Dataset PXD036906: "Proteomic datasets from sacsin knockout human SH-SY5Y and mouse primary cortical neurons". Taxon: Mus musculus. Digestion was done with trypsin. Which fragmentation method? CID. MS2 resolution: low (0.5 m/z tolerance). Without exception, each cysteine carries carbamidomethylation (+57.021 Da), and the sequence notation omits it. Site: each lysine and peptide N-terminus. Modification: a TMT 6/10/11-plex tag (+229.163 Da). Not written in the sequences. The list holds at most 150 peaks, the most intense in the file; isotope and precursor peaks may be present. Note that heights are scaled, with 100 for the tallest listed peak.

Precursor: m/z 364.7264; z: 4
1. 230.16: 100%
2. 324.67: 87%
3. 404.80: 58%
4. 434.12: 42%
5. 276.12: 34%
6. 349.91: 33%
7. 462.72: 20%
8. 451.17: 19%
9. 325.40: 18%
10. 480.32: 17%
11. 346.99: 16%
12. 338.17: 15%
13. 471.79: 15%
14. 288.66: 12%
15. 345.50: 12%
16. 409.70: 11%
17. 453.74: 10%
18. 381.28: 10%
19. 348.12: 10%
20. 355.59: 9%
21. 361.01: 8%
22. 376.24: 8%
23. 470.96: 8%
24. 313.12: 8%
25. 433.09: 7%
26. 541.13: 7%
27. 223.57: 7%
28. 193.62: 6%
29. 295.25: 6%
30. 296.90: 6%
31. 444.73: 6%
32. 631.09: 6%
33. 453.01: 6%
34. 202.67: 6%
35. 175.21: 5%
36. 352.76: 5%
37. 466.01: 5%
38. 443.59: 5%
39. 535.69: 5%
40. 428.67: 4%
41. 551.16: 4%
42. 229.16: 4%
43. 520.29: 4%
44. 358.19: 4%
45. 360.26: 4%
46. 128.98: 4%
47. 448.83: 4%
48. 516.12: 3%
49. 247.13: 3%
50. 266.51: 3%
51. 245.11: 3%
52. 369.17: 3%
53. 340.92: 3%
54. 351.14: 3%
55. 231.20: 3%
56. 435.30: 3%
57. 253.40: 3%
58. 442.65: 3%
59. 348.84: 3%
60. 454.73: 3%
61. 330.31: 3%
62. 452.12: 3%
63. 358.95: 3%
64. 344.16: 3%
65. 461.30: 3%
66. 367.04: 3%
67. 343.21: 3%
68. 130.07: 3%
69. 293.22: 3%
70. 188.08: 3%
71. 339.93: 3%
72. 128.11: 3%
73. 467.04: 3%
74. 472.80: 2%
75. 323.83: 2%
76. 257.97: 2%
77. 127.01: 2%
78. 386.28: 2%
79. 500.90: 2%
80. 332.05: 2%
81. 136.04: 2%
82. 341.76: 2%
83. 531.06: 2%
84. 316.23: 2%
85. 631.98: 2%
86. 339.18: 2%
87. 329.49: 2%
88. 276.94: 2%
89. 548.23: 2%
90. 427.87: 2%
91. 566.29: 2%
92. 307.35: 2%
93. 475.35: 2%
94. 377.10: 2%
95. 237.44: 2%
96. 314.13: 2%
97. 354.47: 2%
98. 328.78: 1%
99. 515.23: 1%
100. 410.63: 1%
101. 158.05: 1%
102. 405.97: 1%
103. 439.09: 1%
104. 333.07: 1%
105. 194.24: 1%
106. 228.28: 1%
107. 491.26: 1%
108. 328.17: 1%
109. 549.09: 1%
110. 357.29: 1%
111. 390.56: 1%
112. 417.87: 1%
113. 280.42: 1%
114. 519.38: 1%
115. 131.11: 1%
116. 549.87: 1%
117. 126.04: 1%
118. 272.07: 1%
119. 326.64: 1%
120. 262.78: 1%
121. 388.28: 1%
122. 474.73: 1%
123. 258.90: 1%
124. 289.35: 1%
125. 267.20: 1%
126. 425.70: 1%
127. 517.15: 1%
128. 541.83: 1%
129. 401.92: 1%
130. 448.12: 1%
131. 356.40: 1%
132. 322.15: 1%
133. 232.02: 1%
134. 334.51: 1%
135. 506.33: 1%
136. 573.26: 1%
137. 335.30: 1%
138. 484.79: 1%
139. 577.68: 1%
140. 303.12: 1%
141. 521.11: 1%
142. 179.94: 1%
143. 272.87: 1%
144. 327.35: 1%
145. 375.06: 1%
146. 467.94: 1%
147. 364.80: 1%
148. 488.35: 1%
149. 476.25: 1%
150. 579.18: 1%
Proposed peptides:
1. RFDIYRK | 95%
Mods: only the fixed ones
Calculated mass: 1454.8764 Da
Mass error: +0.1 ppm
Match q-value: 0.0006
From protein: Endoplasmic reticulum-Golgi intermediate compartment protein 1 (Ergic1, Q9DC16)
Location: 7-13
Neutral mass: 1454.876 Da
Residues the ladder does not order: F2-D3, Y5-R6
Labelled peaks: 376.24: y1 | 404.80: y4++ | 386.28: b1 | 324.67: b3++ | 381.28: b4++ | 462.72: b5++ or y5++ | 136.04: Imm-Y | 377.10: y1 isotope